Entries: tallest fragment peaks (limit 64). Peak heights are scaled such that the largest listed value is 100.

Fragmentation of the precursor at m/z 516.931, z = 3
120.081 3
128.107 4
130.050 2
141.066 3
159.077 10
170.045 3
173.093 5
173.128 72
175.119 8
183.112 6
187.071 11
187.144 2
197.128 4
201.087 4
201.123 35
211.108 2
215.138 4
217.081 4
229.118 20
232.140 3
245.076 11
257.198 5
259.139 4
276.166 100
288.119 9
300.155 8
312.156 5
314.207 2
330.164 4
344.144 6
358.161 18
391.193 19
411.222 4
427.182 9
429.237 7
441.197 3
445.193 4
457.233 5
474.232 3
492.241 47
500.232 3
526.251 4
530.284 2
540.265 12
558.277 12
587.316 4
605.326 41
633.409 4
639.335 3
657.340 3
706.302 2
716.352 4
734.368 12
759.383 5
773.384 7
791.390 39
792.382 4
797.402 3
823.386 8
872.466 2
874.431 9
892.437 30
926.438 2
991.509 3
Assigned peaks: 141.066 (TG-H2O internal), 159.077 (TG internal), 173.128 (a2), 175.119 (y1), 183.112 (b2-H2O), 187.071 (GE internal), 187.144 (LT-CO internal), 197.128 (LT-H2O internal), 201.123 (b2), 215.138 (LT internal), 217.081 (TD internal), 229.118 (LD internal), 245.076 (DE internal), 259.139 (y2-NH3), 276.166 (y2), 288.119 (TGE internal), 300.155 (GEL internal), 312.156 (EVT-H2O internal), 314.207 (b3), 330.164 (EVT internal), 344.144 (DEV internal), 358.161 (LDE internal), 391.193 (y3), 411.222 (b4-H2O), 429.237 (b4), 445.193 (DEVT internal), 474.232 (y4-H2O), 492.241 (y4), 530.284 (a5), 540.265 (b5-H2O), 558.277 (b5), 587.316 (y5-H2O), 605.326 (y5), 639.335 (b6-H2O), 657.340 (b6), 716.352 (y6-H2O), 734.368 (y6), 773.384 (y7-H2O), 791.390 (y7), 797.402 (b8-H2O), 874.431 (y8-H2O), 892.437 (y8), 926.438 (b9-H2O), 991.509 (y9)
Interpretation: TVLDEVTGELTDTR (0.99)
Modified residues: none; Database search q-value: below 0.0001; Protein match: Pre-mRNA-splicing factor RSE1 (SMACR_08834, A0A8S8Z9V9); Residues: 686-699

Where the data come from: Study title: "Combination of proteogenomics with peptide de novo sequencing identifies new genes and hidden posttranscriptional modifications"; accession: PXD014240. This sample is of Sordaria macrospora origin. Proteolytic enzyme: trypsin.